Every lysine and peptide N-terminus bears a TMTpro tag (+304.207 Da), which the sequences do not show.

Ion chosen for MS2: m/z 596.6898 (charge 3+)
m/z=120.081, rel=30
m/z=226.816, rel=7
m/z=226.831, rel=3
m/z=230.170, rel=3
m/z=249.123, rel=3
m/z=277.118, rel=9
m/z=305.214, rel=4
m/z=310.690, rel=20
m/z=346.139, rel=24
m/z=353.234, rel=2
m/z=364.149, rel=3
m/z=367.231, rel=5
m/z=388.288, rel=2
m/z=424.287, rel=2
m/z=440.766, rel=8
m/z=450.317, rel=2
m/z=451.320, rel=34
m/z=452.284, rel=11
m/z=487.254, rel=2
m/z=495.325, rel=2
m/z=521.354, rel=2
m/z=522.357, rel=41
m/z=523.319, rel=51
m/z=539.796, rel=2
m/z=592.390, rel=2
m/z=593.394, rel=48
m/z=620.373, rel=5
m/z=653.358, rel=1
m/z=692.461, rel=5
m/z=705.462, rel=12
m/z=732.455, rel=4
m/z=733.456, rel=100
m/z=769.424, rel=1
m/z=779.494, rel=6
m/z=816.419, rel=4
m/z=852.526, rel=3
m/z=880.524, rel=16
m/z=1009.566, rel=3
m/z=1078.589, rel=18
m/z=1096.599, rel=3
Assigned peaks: y1 451.320, y2 522.357, y3 593.394, y4 692.461, y5 779.494, b1 452.284, b2 523.319, b3 620.373, b4 733.456, b5 880.524, b6 1009.566, b7 1096.599, b7-H2O 1078.589, a1 424.287, a2 495.325, a4 705.462, a5 852.526, FE-CO internal 249.123, FE internal 277.118, FES-H2O internal 346.139, FES internal 364.149, PIFE internal 487.254, imm F 120.081, cleaved tag 305.214
Best candidate: FAPIFESVAAK
Confidence in the match: 0.99
Other possibilities: none
Elemental formula: C73[13C]14H136N14[15N]4O21
Explained intensity: 86%
Cleavages seen: 10 of 10

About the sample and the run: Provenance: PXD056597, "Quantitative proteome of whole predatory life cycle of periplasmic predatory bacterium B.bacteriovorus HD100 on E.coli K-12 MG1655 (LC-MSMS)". Sample organism: Bdellovibrio bacteriovorus HD100. Experimental condition: strain: HD100 and K-12 MG1655; material: cell pellet; genotype: wild type; medium: Ca/HEPES buffer. Protein digestion was performed with trypsin. MS instrument: Orbitrap Fusion Lumos.